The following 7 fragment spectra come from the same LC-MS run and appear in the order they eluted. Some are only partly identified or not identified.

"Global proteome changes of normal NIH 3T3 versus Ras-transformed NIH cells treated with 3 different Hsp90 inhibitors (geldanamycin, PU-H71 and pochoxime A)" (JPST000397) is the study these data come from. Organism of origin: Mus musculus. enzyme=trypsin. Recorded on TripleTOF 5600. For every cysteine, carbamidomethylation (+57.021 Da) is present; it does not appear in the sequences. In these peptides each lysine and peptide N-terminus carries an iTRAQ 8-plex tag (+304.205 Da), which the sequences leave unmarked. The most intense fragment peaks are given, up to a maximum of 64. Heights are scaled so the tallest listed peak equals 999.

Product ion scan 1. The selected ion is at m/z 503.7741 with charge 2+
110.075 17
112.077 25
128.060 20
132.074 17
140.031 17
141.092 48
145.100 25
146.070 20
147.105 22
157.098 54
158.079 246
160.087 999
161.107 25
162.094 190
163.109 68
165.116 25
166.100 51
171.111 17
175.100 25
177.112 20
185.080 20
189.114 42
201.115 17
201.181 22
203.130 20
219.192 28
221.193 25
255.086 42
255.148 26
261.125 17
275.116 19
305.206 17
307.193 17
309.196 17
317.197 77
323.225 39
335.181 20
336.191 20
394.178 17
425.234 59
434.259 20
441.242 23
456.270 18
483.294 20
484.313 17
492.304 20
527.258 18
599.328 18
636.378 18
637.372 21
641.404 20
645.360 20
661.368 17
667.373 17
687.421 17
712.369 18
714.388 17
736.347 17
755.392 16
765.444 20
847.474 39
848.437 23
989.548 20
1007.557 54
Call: not identified

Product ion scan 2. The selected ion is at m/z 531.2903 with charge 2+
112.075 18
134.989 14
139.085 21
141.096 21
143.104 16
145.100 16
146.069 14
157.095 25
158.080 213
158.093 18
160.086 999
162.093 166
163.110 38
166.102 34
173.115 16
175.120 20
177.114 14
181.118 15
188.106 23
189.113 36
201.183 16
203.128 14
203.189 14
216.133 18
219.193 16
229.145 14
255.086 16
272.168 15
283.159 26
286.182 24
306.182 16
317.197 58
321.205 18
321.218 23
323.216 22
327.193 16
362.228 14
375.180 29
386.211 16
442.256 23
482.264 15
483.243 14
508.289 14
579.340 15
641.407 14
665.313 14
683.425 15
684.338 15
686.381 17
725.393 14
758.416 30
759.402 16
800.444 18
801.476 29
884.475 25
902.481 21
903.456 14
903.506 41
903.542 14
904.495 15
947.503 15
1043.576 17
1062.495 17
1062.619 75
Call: no reliable match

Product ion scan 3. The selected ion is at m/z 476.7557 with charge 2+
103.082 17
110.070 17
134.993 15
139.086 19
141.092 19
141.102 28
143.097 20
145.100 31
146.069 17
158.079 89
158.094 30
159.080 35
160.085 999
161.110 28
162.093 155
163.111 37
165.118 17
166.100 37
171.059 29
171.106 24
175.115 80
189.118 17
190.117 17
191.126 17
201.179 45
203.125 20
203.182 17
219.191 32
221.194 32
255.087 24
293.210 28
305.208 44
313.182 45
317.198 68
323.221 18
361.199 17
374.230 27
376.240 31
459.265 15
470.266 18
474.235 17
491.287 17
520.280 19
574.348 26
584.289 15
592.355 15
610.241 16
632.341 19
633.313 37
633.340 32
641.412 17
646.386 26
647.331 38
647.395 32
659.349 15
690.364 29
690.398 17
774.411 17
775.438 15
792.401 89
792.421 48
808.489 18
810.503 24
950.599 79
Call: no peptide assigned

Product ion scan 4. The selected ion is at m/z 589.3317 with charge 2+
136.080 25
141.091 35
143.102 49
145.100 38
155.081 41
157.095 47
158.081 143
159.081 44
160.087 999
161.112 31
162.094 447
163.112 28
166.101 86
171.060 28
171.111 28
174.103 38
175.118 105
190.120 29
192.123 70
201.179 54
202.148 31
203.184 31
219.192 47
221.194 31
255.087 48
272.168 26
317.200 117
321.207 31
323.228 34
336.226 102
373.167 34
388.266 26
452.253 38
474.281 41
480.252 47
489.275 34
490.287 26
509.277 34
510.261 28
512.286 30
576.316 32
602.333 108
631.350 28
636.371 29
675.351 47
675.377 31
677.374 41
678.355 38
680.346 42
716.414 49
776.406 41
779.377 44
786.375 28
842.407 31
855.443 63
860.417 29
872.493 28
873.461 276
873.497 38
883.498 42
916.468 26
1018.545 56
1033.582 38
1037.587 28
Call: unassigned

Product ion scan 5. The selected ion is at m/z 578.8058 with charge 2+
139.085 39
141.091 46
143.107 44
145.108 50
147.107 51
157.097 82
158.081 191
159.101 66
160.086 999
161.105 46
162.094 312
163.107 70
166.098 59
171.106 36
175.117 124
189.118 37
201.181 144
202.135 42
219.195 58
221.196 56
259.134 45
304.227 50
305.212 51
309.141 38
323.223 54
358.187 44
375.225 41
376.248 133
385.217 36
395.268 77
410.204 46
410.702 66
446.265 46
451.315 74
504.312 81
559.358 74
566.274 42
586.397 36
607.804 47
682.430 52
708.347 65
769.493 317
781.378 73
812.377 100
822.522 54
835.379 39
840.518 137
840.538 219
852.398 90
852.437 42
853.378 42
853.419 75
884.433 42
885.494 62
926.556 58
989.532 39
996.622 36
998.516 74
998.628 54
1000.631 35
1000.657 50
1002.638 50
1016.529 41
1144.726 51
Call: unidentified

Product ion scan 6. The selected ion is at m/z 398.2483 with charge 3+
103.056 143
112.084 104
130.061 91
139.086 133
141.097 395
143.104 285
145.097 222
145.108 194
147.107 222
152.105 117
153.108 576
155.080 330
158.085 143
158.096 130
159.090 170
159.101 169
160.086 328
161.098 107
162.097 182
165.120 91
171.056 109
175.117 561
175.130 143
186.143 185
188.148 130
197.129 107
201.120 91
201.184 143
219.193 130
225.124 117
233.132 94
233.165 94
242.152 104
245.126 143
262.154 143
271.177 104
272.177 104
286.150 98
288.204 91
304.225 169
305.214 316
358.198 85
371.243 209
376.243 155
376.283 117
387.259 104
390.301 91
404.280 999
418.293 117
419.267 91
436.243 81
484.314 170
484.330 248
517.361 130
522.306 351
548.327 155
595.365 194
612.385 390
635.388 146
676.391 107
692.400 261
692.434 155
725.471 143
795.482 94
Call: VPGIFISR
Confidence: 90%
Ion assignments:
y1 175.117
y2 262.154
y4 522.306
y5 635.388
y6 692.400
b1 404.280
y2-NH3 245.126
a1 376.283
cleaved tag 305.214

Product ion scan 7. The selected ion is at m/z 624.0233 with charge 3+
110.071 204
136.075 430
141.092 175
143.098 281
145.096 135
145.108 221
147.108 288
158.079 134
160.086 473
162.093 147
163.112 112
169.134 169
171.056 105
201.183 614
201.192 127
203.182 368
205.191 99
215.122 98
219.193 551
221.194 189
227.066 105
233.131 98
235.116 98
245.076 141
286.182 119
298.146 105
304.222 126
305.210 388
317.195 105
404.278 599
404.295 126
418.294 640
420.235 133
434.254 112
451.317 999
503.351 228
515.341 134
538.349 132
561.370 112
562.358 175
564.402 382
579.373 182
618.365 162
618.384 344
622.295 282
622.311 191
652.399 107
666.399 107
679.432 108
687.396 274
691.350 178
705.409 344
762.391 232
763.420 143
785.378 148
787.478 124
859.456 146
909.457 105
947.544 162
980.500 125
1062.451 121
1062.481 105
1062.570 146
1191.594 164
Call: unknown